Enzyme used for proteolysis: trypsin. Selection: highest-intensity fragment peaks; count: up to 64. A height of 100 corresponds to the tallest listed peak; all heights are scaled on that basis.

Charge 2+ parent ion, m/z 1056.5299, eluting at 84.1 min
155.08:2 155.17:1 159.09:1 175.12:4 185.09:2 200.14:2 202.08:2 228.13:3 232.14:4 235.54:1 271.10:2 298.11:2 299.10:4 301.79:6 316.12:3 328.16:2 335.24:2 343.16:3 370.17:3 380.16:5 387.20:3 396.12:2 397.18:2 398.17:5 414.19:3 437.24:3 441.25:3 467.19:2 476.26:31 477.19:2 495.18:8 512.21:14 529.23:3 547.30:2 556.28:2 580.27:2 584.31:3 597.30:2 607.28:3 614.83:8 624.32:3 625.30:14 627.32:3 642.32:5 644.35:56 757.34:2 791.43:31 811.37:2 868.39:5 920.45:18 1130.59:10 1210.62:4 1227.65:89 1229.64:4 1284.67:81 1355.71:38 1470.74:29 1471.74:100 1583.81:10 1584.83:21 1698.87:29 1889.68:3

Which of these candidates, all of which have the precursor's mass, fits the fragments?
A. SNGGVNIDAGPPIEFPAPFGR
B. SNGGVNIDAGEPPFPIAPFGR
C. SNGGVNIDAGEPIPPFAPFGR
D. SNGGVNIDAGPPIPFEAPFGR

Answer: A

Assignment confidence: 0.99
Explained peaks:
mz,ion
1227.65,y11
1284.67,y12
644.35,y6
1355.71,y13
476.26,y4
791.43,y7
1470.74,y14
920.45,y8
625.30,b7-NH3
512.21,b6-NH3
1130.59,y10
1583.81,y15
642.32,b7
868.39,b10-NH3
398.17,b5-NH3
1210.62,y11-NH3
232.14,y2
175.12,y1
299.10,b4-NH3
343.16,internal-NID
228.13,internal-NI
437.24,internal-PPIE
316.12,b4
627.32,y6-NH3
529.23,b6
624.32,b7-H2O
328.16,internal-NGGV
811.37,b9-NH3
757.34,b8
547.30,y5
200.14,internal-NI-CO
397.18,b5-H2O
155.08,internal-GP
202.08,b2
298.11,b4-H2O